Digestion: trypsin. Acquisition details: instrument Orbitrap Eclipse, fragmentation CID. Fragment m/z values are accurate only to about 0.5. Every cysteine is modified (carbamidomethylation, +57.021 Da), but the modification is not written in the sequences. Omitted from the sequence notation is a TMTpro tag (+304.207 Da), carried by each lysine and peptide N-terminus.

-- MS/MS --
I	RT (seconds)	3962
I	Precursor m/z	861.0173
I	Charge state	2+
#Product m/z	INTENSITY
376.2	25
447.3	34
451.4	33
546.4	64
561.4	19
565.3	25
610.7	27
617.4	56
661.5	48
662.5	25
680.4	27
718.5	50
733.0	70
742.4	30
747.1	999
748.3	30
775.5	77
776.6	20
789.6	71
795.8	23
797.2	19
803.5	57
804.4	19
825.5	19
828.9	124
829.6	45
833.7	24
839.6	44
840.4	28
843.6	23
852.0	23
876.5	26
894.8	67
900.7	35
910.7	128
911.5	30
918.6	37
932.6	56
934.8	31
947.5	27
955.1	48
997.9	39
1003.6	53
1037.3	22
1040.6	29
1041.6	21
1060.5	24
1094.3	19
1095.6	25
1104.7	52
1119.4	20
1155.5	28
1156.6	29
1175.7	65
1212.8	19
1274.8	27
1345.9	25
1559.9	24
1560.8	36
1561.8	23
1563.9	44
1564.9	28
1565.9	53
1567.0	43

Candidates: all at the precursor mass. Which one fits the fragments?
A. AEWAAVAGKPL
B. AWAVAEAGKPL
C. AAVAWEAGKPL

Which one? C, AAVAWEAGKPL.

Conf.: very high
Ions assigned:
661.5	y_3+
718.5	y_4+
789.6	y_5+
918.6	y_6+
1104.7	y_7+
1175.7	y_8+
1274.8	y_9+
1345.9	y_10+
376.2	b_1+
447.3	b_2+
546.4	b_3+
617.4	b_4+
803.5	b_5+
932.6	b_6+
1003.6	b_7+
1060.5	b_8+
747.1	b_9++
775.5	a_5+
852.0	parent-H2O++
662.5	y_3+ isotope
804.4	b_5+ isotope